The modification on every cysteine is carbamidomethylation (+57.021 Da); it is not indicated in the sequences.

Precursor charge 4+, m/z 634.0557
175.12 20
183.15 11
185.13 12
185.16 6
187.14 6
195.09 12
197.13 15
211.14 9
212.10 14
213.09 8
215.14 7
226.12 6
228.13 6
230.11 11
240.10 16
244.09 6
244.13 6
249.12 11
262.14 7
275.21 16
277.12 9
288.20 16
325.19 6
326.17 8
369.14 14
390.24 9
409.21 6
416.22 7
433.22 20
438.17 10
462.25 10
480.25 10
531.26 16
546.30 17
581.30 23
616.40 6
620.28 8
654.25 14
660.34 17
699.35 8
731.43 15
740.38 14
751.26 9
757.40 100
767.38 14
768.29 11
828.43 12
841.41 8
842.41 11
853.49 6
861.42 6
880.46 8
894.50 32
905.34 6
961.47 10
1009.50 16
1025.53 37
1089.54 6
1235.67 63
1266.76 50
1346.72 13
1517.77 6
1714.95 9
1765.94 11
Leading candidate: GHNETDNPGFTQPLMYDLIDKK - 99%
Modifications: none
Calculated mass: 2532.1955 Da
Precursor error: -0.7 ppm
Matched intensity: 32%
Bond coverage: 11 of 21
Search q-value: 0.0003
Taxon: Streptomyces rimosus
Observed mass: 2532.194 Da
Residues the ladder does not order: G1-H2, N3-E4, T5-D6, P8-Q12, P13-L14
Assignments:
175.12 20 ?
183.15 11 ?
185.13 12 ?
185.16 6 ?
187.14 6 ?
195.09 12 b2
197.13 15 ?
211.14 9 ?
212.10 14 ?
213.09 8 ?
215.14 7 ?
226.12 6 ?
228.13 6 ?
230.11 11 ?
240.10 16 ?
244.09 6 ?
244.13 6 ?
249.12 11 ?
262.14 7 ?
275.21 16 y2
277.12 9 ?
288.20 16 ?
325.19 6 ?
326.17 8 ?
369.14 14 ?
390.24 9 y3
409.21 6 ?
416.22 7 ?
433.22 20 ?
438.17 10 b4
462.25 10 ?
480.25 10 ?
531.26 16 int. PGFTQ
546.30 17 ?
581.30 23 ?
616.40 6 y5
620.28 8 ?
654.25 14 b6
660.34 17 ?
699.35 8 y18^3
731.43 15 y6
740.38 14 ?
751.26 9 b7-17
757.40 100 ?
767.38 14 ?
768.29 11 b7
828.43 12 ?
841.41 8 ?
842.41 11 ?
853.49 6 ?
861.42 6 ?
880.46 8 ?
894.50 32 y7
905.34 6 b9-17
961.47 10 ?
1009.50 16 ?
1025.53 37 y8
1089.54 6 ?
1235.67 63 y10
1266.76 50 ?
1346.72 13 y11-17
1517.77 6 ?
1714.95 9 ?
1765.94 11 y15

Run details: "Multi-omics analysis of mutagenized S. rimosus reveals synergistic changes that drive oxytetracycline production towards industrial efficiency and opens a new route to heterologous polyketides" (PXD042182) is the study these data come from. Sampled organism(s): Streptomyces rimosus subsp. rimosus. Multi-omics comparison of wild-type Streptomyces rimosus with a classical-mutagenesis oxytetracycline hyperproducer, and a derivative in which the oxytetracycline cluster was deleted, grown in mannitol minimal medium. Label-free proteomes were taken during the oxytetracycline production phase (24 h) in biological triplicates. The runs here are MaxQuant peak-list partitions that each contain spectra from all samples. The protease used was trypsin. These spectra were measured on Q Exactive HF. Charge deconvolution was applied to those fragments whose charge was readable.